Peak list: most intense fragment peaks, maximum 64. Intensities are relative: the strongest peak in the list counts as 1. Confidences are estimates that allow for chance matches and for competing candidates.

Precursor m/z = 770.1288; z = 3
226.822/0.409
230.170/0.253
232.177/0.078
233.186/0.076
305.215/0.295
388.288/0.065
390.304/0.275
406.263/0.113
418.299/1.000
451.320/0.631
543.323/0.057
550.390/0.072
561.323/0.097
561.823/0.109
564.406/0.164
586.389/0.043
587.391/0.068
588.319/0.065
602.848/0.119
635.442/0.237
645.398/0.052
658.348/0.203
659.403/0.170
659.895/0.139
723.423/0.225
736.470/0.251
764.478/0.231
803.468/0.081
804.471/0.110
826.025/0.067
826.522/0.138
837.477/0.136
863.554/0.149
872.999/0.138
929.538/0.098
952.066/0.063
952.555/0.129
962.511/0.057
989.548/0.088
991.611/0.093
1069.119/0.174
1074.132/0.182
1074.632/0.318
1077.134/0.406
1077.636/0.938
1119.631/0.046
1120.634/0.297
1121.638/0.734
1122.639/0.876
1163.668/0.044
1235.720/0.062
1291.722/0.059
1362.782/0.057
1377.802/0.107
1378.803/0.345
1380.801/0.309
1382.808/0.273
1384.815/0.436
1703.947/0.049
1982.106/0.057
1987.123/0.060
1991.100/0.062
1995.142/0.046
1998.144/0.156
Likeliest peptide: [+304.2071]-THDNK[+304.2071]LQVEAIK[+304.2071]
Confidence: confident
Mods: a TMTpro tag on the N-terminus, a TMTpro tag on K5 and a TMTpro tag on K12
Calculated mass: 2307.3732 Da
Precursor mass error: -3.7 ppm
Share of listed intensity explained: 23%
Cleavages seen: 10 of 11
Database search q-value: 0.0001
Observed mass: 2307.365 Da
Order not shown by the fragments: N4-K5
Peak assignments: 305.215 tag ion, 406.263 b1, 451.320 y1, 543.323 b2, 564.406 y2, 602.848 b5++, 635.442 y3, 658.348 b3, 723.423 b7++, 764.478 y4, 826.025 y9++, 837.477 b9++, 863.554 y5, 872.999 b10++, 929.538 b11++, 952.066 y11++, 991.611 y6

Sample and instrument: Proteolytic enzyme: trypsin. The instrument in this experiment was Orbitrap Fusion Lumos.